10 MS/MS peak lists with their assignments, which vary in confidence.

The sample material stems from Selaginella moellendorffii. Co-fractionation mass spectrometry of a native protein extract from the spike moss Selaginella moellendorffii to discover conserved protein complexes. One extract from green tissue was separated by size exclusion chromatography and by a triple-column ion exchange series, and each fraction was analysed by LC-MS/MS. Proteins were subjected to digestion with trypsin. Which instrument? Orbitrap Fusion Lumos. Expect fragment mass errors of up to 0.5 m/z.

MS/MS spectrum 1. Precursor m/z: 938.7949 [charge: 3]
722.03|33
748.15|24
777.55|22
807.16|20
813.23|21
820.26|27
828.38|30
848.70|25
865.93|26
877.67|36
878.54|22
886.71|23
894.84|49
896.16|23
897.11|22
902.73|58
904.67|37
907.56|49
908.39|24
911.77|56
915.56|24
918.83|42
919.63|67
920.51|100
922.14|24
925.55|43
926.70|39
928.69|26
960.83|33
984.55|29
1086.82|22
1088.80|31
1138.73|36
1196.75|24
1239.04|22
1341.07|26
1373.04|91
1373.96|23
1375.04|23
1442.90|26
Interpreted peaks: no assignments
Top hit: unknown

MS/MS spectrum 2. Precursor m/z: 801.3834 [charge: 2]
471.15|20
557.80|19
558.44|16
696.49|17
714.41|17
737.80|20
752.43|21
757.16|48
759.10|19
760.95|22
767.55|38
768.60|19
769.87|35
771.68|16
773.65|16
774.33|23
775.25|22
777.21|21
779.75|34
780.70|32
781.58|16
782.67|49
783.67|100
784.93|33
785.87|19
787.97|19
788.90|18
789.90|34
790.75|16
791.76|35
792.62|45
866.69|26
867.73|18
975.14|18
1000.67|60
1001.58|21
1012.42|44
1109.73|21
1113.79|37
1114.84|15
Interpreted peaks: y6 = 696.49, y7 = 767.55, y8 = 866.69, y11 = 1109.73, prec-H2O++ = 791.76, y7 iso1 = 768.60, y8 iso1 = 867.73
Top hit: TM(ox)NESGVVADAVTYK at M+1 [tentative]

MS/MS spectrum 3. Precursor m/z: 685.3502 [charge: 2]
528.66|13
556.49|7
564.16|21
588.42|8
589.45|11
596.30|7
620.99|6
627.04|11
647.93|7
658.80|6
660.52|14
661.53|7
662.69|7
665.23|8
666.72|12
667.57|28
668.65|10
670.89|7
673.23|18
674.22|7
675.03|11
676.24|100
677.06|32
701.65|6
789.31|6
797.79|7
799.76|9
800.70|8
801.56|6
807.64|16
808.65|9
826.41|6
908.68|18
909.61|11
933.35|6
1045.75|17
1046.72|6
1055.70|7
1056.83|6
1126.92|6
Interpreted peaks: y5 = 589.45, y6 = 660.52, y7 = 807.64, y8 = 908.68, y9 = 1055.70, y9++ = 528.66, y10++ = 564.16, prec-H2O++ = 676.24, y6 iso1 = 661.53, y7 iso1 = 808.65, y8 iso1 = 909.61
Top hit: ELAFTFANDGKR at M+1 [firm]
PTMs: none | Elemental formula: C61H93N17O19 | Share of listed intensity explained: 45%

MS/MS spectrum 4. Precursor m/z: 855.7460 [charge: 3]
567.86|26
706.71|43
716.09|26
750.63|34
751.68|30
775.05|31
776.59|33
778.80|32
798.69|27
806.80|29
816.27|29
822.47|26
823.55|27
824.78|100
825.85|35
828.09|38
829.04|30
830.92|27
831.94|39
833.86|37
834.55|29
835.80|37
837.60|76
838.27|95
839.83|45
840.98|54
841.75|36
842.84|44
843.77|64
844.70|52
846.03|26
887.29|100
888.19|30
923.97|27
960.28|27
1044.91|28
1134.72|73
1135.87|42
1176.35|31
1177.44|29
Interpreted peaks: no assignments
Top hit: unknown

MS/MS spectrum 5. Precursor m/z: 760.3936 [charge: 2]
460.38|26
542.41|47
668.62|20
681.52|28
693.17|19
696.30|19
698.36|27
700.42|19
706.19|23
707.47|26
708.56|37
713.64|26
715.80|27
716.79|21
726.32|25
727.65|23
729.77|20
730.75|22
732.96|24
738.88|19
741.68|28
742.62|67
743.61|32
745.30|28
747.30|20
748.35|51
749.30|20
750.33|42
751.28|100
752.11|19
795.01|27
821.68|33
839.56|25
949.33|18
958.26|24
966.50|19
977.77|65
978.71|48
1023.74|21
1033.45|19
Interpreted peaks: y4 = 460.38, y6 = 708.56, y7 = 821.68, y9 = 977.77, b5 = 542.41, b7 = 698.36, b7-NH3 = 681.52, prec-H2O++ = 751.28, y9 iso1 = 978.71
Top hit: DVNNVGVIFTPSEK at M+1 [speculative]

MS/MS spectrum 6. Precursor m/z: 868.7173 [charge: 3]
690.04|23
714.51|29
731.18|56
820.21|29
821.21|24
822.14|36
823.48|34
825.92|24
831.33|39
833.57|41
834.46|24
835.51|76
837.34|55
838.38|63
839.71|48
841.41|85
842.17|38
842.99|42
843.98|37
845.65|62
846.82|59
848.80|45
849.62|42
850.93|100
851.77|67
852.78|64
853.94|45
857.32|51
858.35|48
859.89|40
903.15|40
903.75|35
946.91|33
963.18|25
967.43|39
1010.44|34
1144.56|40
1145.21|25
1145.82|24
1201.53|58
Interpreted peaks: y14++ = 731.18, y16++ = 838.38, y19++ = 1010.44, b7 = 714.51, b11 or b22++ = 1144.56
Top hit: VN(deam)GENAQSQSQGQQDEEEDGGVLGK [speculative]; VNGENAQ(deam)SQSQGQQDEEEDGGVLGK [speculative]; VNGENAQSQSQGQQ(deam)DEEEDGGVLGK [speculative]; VNGENAQSQ(deam)SQGQQDEEEDGGVLGK [speculative]
Too few site-determining ions to place the modification firmly.

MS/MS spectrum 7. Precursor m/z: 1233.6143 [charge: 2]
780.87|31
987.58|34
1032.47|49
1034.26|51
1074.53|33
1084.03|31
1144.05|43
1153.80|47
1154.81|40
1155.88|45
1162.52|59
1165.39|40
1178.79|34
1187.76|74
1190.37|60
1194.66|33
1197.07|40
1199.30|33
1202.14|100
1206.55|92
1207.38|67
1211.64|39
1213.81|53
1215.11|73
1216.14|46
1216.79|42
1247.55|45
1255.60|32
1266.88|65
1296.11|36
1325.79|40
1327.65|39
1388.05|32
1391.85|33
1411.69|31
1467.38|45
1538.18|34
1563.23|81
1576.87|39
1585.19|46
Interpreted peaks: no assignments
Top hit: ALVETLTQANSALTEDYNQQGAK at M+1 [tentative]

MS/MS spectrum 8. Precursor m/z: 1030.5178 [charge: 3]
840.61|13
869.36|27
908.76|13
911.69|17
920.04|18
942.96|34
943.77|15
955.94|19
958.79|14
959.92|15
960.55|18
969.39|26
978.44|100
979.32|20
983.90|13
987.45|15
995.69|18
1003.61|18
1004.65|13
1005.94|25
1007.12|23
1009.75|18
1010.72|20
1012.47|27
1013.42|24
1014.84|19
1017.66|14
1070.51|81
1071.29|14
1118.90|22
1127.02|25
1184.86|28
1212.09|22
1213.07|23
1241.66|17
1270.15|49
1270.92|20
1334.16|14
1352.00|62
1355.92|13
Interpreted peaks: y16++ = 840.61, y18++ = 942.96, y19++ = 978.44, y21++ = 1070.51, y25++ = 1270.15
Top hit: ALGM(ox)YGNDIAIAFGGAEDVALIEIAHQSAR [fair]

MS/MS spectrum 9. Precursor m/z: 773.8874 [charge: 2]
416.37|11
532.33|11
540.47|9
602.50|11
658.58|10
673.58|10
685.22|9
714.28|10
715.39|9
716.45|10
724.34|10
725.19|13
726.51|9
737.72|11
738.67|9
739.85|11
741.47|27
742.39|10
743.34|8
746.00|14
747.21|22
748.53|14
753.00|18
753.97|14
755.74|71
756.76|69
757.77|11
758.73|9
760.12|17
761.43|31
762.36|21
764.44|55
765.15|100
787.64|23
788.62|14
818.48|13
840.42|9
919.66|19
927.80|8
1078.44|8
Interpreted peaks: y3 = 416.37, y5 = 602.50, y6 = 673.58, y7 = 787.64, b7-H2O = 741.47, prec-H2O++ = 764.44, b7-H2O iso1 = 742.39, y7 iso1 = 788.62
Top hit: QNQSSTLNAADIQR at M+1 [tentative]

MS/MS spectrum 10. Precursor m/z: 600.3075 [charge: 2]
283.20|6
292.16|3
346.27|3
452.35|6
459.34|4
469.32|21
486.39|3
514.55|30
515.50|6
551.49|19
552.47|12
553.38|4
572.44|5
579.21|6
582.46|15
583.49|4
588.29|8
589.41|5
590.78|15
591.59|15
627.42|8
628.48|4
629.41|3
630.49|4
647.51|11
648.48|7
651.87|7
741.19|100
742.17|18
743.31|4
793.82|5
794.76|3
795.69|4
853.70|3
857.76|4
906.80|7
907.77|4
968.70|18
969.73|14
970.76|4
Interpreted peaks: y5 = 627.42, y7 = 853.70, y8 = 968.70, b3 = 346.27, b4 = 459.34, b5 = 572.44, prec-H2O++ = 590.78, y5 iso1 = 628.48
Top hit: MVDLLETYSK at M+1 [tentative]